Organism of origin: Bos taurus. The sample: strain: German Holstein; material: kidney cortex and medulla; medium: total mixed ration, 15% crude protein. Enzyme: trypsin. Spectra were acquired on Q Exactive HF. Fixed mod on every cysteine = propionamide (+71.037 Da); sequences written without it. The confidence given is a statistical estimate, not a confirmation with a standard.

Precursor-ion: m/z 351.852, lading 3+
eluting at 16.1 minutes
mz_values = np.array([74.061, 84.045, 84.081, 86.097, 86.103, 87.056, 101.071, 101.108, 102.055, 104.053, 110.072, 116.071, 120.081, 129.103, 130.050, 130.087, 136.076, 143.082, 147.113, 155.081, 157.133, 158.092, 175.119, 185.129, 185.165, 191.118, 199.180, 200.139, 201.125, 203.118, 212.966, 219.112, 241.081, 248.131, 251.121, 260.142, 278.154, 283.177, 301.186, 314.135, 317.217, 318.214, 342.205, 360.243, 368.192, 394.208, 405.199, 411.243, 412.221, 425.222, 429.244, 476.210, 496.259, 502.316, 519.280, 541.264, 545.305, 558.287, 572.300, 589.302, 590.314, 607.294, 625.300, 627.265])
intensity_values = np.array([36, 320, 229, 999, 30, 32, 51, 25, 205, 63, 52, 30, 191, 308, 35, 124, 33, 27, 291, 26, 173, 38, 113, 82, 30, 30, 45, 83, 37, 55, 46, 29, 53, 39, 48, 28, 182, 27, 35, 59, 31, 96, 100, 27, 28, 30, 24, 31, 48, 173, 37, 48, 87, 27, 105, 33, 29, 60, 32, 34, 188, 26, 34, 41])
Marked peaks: 147.113 is y_1 | 74.061 is y_1 2+ | 278.154 is y_2 | 425.222 is y_3 | 496.259 is y_4 | 625.300 is y_5 | 200.139 is b_2 | 301.186 is b_3 | 429.244 is b_4 | 558.287 is b_5 | 129.103 is y_1-H2O | 130.087 is y_1-NH3 | 260.142 is y_2-H2O | 607.294 is y_5-H2O | 283.177 is b_3-H2O | 412.221 is b_4-NH3 | 541.264 is b_5-NH3 | 101.108 is a_1 | 84.045 is immonium E-H2O | 84.081 is immonium K-NH3 | 101.071 is immonium Q | 102.055 is immonium E | 104.053 is immonium M | 120.081 is immonium F
Hits: {"KATQEAFMK": 0.99}
Modified residues: none
Formula: C46H76N12O14S
Calculated mass: 1052.5325 Da
Backbone bonds with an ion: 7 of 8
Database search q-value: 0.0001
Protein: Fructose-bisphosphate aldolase (ALDOB, G3MXL6)
Taxon: Bos taurus
Neutral mass: 1052.534 Da
Order not shown by the fragments: K1-A2